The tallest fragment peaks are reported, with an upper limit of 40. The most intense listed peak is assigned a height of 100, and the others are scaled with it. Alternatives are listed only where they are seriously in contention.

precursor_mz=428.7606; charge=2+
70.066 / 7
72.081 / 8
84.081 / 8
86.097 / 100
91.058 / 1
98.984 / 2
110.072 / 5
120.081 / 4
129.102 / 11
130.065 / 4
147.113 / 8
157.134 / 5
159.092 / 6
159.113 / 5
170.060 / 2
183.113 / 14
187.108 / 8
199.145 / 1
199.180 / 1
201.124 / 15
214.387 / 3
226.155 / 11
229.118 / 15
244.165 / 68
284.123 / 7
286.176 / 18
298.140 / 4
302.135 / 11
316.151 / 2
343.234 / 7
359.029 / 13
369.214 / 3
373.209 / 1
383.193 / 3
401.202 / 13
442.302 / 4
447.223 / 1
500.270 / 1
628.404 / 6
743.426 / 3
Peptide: LDSVVVPK (confidence 99%)
Molecular formula: C39H69N9O12
Theoretical neutral mass: 855.5066 Da
Mass error: +0.1 ppm
Matched intensity: 83%
Bond coverage: 7 of 7
From protein: Aminopeptidase (DPMN_193970, A0A9D3Y1E4)
Protein positions: 379-386
Observed mass: 855.507 Da
Fragment annotation: 86.097 is L/I immonium | 244.165 is y2+ | 286.176 is internal-SVV | 201.124 is a2+ | 229.118 is b2+ | 401.202 is internal-DSVV | 129.102 is y1-H2O+ | 226.155 is y2-H2O+ | 302.135 is internal-DSV | 147.113 is y1+ | 187.108 is internal-SV | 84.081 is K-NH3 immonium | 72.081 is V immonium | 343.234 is y3+ | 284.123 is internal-DSV-H2O | 70.066 is P immonium | 628.404 is y6+ | 159.113 is internal-SV-CO | 298.140 is b3-H2O+ | 442.302 is y4+ | 743.426 is y7+ | 316.151 is b3+ | 199.145 is internal-VV

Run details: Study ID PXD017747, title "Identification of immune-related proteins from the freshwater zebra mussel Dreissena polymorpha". Biological source: Dreissena polymorpha. The peptides come from proteins digested with trypsin. Analysis was carried out on Q Exactive HF.